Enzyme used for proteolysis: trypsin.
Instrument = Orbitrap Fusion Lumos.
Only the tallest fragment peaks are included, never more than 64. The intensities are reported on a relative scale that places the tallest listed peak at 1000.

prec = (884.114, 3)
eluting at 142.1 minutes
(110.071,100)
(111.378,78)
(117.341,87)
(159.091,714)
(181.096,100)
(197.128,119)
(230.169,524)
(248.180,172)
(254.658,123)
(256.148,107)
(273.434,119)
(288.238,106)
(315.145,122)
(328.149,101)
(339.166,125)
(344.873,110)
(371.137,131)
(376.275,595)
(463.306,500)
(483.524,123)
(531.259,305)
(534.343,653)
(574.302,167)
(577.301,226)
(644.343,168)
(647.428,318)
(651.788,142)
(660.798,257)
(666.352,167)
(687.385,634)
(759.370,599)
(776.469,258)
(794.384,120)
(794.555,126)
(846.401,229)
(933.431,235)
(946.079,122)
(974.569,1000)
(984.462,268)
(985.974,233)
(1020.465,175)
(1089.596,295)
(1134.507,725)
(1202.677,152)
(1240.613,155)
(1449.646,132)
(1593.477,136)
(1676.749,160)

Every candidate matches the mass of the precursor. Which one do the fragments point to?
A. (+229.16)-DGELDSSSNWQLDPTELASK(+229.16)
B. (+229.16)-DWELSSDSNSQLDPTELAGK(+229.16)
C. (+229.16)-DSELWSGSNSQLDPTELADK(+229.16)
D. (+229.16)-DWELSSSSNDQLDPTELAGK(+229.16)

Choose A, (+229.16)-DGELDSSSNWQLDPTELASK(+229.16). b and y ions matched in the spectrum: 16 for A, 1 for B, 1 for C and 1 for D.

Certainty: 99%
Labelled peaks: 159.091 [immonium W], 230.169 [cleaved tag], 315.145 [int(WQ)], 328.149 [int(PTE)], 376.275 [y1], 463.306 [y2], 531.259 [b3], 534.343 [y3], 644.343 [b4], 647.428 [y4], 759.370 [b5], 776.469 [y5], 846.401 [b6], 933.431 [b7], 974.569 [y7], 1020.465 [b8], 1089.596 [y8], 1134.507 [b9], 1202.677 [y9], 1676.749 [b13]